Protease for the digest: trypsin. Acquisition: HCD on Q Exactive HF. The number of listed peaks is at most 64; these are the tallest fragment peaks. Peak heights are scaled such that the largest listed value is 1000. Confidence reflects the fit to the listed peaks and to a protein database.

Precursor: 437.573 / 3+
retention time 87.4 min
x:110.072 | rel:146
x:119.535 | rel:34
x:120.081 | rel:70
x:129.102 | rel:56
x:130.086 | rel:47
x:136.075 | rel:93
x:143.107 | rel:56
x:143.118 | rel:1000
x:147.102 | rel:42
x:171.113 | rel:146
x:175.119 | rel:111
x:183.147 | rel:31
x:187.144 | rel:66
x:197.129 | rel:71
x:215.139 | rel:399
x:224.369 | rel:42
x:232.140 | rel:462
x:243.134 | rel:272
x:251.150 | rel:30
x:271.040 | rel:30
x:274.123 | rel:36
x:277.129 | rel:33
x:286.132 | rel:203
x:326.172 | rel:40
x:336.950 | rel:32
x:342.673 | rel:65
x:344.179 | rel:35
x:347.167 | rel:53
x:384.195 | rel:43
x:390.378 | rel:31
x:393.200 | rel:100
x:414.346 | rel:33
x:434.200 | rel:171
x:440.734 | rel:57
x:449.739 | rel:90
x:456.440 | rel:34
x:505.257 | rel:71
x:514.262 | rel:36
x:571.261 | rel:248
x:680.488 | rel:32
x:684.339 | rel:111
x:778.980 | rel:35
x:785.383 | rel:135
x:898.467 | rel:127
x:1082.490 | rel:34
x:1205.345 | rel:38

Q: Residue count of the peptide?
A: 12 residues long.

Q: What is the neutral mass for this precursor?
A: First m/z − 1.00728, then × 3: 1309.697 Da.

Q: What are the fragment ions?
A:
- 175.119: y1
- 232.140: y2
- 347.167: y3
- 434.200: y4
- 571.261: y5
- 286.132: y5(2+)
- 684.339: y6
- 342.673: y6(2+)
- 785.383: y7
- 393.200: y7(2+)
- 898.467: y8
- 449.739: y8(2+)
- 514.262: y9(2+)
- 171.113: b2
- 277.129: y5-H2O(2+)
- 384.195: y7-H2O(2+)
- 440.734: y8-H2O(2+)
- 505.257: y9-H2O(2+)
- 143.118: a2
- 187.144: internal-LT-CO
- 197.129: internal-LT-H2O
- 215.139: internal-LT
- 243.134: internal-LE
- 251.150: internal-LH
- 326.172: internal-ELT-H2O
- 344.179: internal-ELT
- 110.072: H immonium

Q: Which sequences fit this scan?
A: GILELTLHSDGR - firm

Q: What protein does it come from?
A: Ion transport domain-containing protein (CHLRE_09g390578v5, A0A2K3DE40), residues 45 to 56.